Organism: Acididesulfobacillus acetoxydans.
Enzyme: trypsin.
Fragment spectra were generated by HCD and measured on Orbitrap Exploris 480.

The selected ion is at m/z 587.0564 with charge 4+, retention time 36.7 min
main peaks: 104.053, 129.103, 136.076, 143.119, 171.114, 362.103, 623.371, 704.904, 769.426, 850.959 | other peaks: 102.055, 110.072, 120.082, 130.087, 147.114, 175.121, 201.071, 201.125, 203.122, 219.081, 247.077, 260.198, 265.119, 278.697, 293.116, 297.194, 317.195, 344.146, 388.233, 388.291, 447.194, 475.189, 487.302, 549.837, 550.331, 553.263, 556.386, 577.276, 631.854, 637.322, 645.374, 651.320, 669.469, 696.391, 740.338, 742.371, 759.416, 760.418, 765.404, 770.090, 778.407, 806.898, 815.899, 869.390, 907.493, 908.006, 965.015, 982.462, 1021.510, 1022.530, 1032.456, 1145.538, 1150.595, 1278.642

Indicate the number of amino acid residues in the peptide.
The peptide has 20 residues.

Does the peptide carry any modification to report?
Nope.

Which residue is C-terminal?
Residue: lysine (K).

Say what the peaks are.
147.114 is y(1) | 260.198 is y(2) | 388.291 is y(3) | 556.386 is y(5) | 278.697 is y(5)++ | 669.469 is y(6) | 549.837 is y(10)++ | 623.371 is y(11)++ | 704.904 is y(12)++ | 769.426 is y(13)++ | 850.959 is y(14)++ | 907.493 is y(15)++ | 965.015 is y(16)++ | 1022.530 is y(17)++ | 171.114 is b(2) | 129.103 is y(1)-H2O | 130.087 is y(1)-NH3 | 696.391 is y(12)-NH3++ | 760.418 is y(13)-H2O++ | 143.119 is a(2) | 219.081 is internal-MD-CO | 247.077 is internal-MD | 265.119 is internal-YE-CO | 293.116 is internal-YE | 297.194 is internal-PAK | 344.146 is internal-DDL | 362.103 is internal-MDD | 475.189 is internal-MDDL | 102.055 is imm(E) | 104.053 is imm(M) | 120.082 is imm(F) | 136.076 is imm(Y)

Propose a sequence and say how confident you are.
AVMDDLYEYFGRTDLPAKLK (confidence 99%)

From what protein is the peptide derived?
Sulfite reductase (NADPH) (DEACI_0669, A0A8S0X3E4), residues 142 to 161.

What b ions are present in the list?
b2.

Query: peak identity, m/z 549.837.
That's y(10)++ at m/z 549.837, in other words the last 10 residues (GRTDLPAKLK), charge 2+.